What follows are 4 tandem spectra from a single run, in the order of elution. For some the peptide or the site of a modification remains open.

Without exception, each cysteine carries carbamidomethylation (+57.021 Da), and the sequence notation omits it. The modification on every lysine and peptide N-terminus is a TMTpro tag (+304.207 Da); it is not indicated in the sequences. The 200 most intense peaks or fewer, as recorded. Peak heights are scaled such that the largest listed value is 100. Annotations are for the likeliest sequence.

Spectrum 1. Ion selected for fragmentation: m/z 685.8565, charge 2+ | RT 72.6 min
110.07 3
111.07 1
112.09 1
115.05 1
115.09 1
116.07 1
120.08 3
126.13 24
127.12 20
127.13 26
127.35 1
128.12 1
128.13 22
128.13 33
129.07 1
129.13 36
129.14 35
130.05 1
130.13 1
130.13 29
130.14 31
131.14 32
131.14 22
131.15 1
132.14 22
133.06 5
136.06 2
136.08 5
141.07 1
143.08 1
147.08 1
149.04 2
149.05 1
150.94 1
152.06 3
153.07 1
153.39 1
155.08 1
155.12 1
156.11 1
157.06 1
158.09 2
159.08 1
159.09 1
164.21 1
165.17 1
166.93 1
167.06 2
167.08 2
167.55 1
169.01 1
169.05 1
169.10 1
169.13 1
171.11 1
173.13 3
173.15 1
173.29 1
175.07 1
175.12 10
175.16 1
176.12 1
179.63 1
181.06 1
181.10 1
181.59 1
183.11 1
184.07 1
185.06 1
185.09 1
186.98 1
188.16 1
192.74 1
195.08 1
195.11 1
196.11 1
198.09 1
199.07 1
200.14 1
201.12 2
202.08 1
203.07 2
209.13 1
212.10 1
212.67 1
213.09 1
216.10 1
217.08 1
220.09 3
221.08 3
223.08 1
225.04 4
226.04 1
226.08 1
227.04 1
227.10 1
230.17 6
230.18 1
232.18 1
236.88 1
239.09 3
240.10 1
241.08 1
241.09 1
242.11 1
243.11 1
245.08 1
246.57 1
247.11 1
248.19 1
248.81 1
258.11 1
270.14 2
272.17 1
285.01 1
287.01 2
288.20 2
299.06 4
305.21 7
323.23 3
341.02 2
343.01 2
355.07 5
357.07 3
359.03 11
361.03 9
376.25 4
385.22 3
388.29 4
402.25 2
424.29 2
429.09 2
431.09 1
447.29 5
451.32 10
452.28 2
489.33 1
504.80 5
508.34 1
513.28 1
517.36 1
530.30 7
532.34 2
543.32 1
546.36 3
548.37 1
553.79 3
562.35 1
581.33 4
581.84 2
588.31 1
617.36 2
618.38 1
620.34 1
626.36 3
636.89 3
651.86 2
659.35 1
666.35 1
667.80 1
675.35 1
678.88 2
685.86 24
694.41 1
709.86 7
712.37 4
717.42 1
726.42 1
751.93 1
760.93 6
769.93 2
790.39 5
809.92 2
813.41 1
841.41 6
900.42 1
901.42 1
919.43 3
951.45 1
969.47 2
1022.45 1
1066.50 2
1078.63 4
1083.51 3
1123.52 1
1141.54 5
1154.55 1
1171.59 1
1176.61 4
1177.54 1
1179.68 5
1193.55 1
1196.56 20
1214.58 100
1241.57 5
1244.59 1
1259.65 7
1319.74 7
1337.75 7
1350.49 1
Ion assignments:
  175.12 y1+
  288.20 y2+
  402.25 y3+
  530.30 y4+
  659.35 y5+
  790.39 y6+
  919.43 y7+
  452.28 b1+
  581.33 b2+
  712.37 b3+
  841.41 b4+
  969.47 b5+
  1083.51 b6+
  158.09 y1-NH3+
  385.22 y3-NH3+
  513.28 y4-NH3+
  901.42 y7-H2O+
  951.45 b5-H2O+
  424.29 a1+
  813.41 a4+
  685.86 prec++
  112.09 imm. R-NH3
  120.08 imm. F
  305.21 cleaved tag
  126.13 tag reporter
  127.12 tag reporter
  127.13 tag reporter
  128.12 tag reporter
  128.13 tag reporter
  128.13 tag reporter
  129.13 tag reporter
  129.14 tag reporter
  130.13 tag reporter
  130.13 tag reporter
  130.14 tag reporter
  131.14 tag reporter
  131.14 tag reporter
  131.15 tag reporter
  132.14 tag reporter
  176.12 y1+ isotope
Leading candidate: FEMEQNLR
Match probability: 90%

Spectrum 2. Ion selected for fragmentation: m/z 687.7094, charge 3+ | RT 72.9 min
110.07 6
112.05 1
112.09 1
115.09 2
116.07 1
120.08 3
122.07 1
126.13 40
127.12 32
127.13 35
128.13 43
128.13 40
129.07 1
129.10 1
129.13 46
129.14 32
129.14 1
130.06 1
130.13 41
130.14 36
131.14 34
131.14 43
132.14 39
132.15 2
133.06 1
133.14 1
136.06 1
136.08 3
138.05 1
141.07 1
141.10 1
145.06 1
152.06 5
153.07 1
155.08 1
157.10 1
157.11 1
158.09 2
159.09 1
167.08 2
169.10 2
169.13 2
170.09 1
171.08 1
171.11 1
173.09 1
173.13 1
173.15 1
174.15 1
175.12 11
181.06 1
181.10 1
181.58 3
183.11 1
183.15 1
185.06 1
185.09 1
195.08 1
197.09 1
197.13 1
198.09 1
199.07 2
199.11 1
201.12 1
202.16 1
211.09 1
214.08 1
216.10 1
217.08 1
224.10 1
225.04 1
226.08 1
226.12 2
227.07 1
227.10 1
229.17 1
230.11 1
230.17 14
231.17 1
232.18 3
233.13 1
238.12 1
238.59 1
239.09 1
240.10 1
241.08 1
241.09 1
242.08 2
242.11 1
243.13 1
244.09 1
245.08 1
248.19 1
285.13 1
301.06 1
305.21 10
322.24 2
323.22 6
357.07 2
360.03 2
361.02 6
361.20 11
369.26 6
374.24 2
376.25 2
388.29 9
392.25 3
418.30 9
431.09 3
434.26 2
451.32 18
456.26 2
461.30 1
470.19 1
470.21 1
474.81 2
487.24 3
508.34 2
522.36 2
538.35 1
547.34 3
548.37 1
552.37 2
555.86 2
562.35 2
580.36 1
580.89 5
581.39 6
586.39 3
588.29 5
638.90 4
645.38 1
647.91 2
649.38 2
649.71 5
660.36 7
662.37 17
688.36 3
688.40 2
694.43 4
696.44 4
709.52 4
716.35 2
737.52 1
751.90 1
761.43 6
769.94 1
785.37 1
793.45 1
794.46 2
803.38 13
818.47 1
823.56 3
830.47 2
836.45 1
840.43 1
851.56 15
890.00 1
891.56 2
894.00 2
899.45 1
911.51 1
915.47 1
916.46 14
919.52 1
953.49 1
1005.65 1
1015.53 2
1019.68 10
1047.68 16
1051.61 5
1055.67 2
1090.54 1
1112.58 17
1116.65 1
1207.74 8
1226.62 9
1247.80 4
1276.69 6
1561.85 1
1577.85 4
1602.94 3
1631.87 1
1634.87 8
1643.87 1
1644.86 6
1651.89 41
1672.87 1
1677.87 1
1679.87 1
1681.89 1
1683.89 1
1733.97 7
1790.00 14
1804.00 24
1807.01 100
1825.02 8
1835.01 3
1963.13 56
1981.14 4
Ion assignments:
  175.12 y1+
  361.20 y2+
  737.52 b1+
  369.26 b1++
  851.56 b2+
  474.81 b3++
  1047.68 b4+
  580.89 b5++
  1247.80 b6+
  157.11 y1-H2O+
  158.09 y1-NH3+
  487.24 y4-H3PO4+
  588.29 y5-H3PO4+
  716.35 y6-H3PO4+
  803.38 y7-H3PO4+
  916.46 y8-H3PO4+
  1015.53 y9-H3PO4+
  1112.58 y10-H3PO4+
  1226.62 y11-H3PO4+
  1602.94 b10-H3PO4+
  1683.89 b10-NH3+
  709.52 a1+
  823.56 a2+
  1019.68 a4+
  112.09 imm. R-NH3
  159.09 imm. W
  305.21 cleaved tag
  126.13 tag reporter
  127.12 tag reporter
  127.13 tag reporter
  128.13 tag reporter
  128.13 tag reporter
  129.13 tag reporter
  129.14 tag reporter
  129.14 tag reporter
  130.13 tag reporter
  130.14 tag reporter
  131.14 tag reporter
  131.14 tag reporter
  132.14 tag reporter
  132.15 tag reporter
  133.14 tag reporter
  581.39 b5++ isotope
Leading candidate: KNPVLSQTGS[Phospho]WR
Match probability: 80%
Other contenders: KNPVLSQT[Phospho]GSWR - 15%

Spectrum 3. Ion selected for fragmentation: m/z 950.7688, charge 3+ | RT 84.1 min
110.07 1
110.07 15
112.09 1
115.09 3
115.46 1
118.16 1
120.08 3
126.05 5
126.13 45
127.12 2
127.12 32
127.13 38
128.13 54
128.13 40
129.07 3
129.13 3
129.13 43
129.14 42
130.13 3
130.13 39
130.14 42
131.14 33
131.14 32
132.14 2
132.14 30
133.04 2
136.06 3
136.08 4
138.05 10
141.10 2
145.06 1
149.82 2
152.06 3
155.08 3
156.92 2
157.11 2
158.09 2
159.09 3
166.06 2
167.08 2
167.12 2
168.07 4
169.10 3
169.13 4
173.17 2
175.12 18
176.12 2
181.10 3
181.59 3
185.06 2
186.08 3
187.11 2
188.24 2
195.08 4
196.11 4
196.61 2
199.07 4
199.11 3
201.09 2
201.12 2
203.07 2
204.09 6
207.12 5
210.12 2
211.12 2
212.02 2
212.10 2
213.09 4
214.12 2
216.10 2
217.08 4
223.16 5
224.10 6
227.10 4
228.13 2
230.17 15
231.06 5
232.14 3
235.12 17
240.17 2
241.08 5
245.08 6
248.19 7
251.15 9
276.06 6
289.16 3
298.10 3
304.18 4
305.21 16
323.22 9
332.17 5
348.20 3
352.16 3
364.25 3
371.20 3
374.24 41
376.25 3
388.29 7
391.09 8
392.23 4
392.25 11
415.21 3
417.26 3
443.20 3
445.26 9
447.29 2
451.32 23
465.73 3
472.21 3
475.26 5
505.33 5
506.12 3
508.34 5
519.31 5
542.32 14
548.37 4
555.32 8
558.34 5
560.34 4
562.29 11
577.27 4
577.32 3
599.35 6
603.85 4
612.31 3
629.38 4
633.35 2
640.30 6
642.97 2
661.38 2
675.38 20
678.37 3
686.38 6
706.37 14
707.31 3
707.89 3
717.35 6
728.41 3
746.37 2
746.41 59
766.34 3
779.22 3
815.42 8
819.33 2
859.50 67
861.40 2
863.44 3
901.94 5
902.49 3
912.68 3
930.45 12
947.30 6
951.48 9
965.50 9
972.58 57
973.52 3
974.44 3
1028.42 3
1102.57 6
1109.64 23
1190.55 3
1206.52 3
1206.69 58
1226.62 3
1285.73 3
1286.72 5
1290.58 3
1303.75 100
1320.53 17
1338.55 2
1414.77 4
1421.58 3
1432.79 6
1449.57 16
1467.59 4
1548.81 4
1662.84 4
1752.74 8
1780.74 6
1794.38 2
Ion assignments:
  175.12 y1+
  289.16 y2+
  475.26 y4+
  562.29 y5+
  675.38 y6+
  746.41 y7+
  859.50 y8+
  972.58 y9+
  1109.64 y10+
  555.32 y10++
  1206.69 y11+
  603.85 y11++
  1303.75 y12+
  1432.79 y13+
  1662.84 y15+
  472.21 b1+
  640.30 b3+
  1028.42 b7+
  157.11 y1-H2O+
  158.09 y1-NH3+
  371.20 y3-NH3+
  728.41 y7-H2O+
  1285.73 y12-H2O+
  1286.72 y12-NH3+
  1414.77 y13-H2O+
  707.89 y13-H2O++
  542.32 b3-H3PO4+
  599.35 b4-H3PO4+
  686.38 b5-H3PO4+
  766.34 b5-H2O+
  815.42 b6-H3PO4+
  930.45 b7-H3PO4+
  1320.53 b10-H3PO4+
  1449.57 b11-H3PO4+
  1780.74 b14-H3PO4+
  612.31 a3+
  129.07 AG internal
  141.10 PA-CO internal
  145.06 GS internal
  169.10 PA internal
  187.11 SV internal
  199.07 SE-H2O internal
  199.11 EP-CO internal
  201.12 LS internal
  203.07 DD-CO internal
  207.12 PH-CO internal
  214.12 VN internal
  216.10 AGS internal
  217.08 SE internal
  223.16 HL-CO internal
  227.10 EP internal
  231.06 DD internal
  235.12 PH internal
  245.08 ED internal
  251.15 HL internal
  276.06 DC internal
  332.17 PPH internal
  348.20 PHL internal
  391.09 DCD internal
  445.26 PPHL internal
  506.12 DCDD internal
  558.34 PPHLI internal
  629.38 PPHLIA internal
  110.07 imm. H
  112.09 imm. R-NH3
  133.04 imm. C(cam)
  305.21 cleaved tag
  126.13 tag reporter
  127.12 tag reporter
  127.12 tag reporter
  127.13 tag reporter
  128.13 tag reporter
  128.13 tag reporter
  129.13 tag reporter
  129.13 tag reporter
  129.14 tag reporter
  130.13 tag reporter
  130.13 tag reporter
  130.14 tag reporter
  131.14 tag reporter
  131.14 tag reporter
  132.14 tag reporter
  132.14 tag reporter
  176.12 y1+ isotope
Leading candidate: S[Phospho]PAGSEDCDDEPPHLIALSSVNR
Match probability: 98%

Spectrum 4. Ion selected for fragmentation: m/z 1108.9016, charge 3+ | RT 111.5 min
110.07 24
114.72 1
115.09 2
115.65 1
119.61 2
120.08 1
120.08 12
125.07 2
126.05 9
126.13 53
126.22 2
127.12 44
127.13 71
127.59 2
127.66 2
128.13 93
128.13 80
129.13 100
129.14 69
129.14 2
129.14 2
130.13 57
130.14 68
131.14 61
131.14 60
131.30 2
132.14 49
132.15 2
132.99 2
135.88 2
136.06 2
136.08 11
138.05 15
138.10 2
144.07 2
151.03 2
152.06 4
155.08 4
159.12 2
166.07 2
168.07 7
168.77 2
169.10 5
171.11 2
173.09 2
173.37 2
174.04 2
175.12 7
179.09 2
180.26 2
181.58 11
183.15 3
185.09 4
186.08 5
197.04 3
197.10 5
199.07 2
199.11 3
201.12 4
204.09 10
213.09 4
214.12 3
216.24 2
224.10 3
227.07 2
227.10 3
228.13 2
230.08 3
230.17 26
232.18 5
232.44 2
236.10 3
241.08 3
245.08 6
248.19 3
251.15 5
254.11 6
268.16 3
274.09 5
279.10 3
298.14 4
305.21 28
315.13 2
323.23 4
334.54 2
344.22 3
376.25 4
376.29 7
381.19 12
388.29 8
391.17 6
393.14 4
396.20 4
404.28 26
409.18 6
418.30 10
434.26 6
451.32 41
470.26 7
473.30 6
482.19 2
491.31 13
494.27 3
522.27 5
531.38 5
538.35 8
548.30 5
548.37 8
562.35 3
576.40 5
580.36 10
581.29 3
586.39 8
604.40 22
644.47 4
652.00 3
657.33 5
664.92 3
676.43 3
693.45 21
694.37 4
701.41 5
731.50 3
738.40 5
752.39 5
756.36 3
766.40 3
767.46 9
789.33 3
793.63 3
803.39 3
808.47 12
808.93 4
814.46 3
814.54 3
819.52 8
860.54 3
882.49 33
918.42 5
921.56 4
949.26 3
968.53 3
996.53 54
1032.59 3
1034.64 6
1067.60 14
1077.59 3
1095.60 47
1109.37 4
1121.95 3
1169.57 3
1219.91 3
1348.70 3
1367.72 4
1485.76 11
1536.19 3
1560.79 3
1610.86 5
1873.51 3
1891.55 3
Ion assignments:
  451.32 y1+
  580.36 y2+
  693.45 y3+
  808.47 y4+
  921.56 y5+
  1034.64 y6+
  404.28 b1+
  491.31 b2+
  604.40 b3+
  767.46 b4+
  882.49 b5+
  996.53 b6+
  1095.60 b7+
  752.39 b11++
  808.93 b12++
  562.35 y2-H2O+
  1610.86 y12-H3PO4+
  473.30 b2-H2O+
  586.39 b3-H2O+
  1077.59 b7-H2O+
  1348.70 b10-H2O+
  1485.76 b11-H2O+
  376.29 a1+
  576.40 a3+
  968.53 a6+
  1067.60 a7+
  185.09 PS internal
  201.12 SI internal
  214.12 NV internal
  230.08 DN internal
  251.15 HL internal
  279.10 YD internal
  393.14 YDN internal
  409.18 PSSH internal
  522.27 PSSHL internal
  110.07 imm. H
  136.08 imm. Y
  305.21 cleaved tag
  126.13 tag reporter
  127.12 tag reporter
  127.13 tag reporter
  128.13 tag reporter
  128.13 tag reporter
  129.13 tag reporter
  129.14 tag reporter
  129.14 tag reporter
  129.14 tag reporter
  130.13 tag reporter
  130.14 tag reporter
  131.14 tag reporter
  131.14 tag reporter
  132.14 tag reporter
  132.15 tag reporter
Leading candidate: VSIYDNVPSSHLYAS[Phospho]TGDLLDLEK
Match probability: 55%
Other contenders: VSIYDNVPSSHLYAST[Phospho]GDLLDLEK - 40%

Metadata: This sample is of Mus musculus origin. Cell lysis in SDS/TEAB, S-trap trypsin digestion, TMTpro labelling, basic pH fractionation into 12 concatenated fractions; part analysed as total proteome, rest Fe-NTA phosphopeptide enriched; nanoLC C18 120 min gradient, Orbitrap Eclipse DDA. Recorded for this sample: material: chondrocytes; extract: phosphopeptide enriched (Fe-NTA); fraction: 11. Protein digestion was performed with trypsin.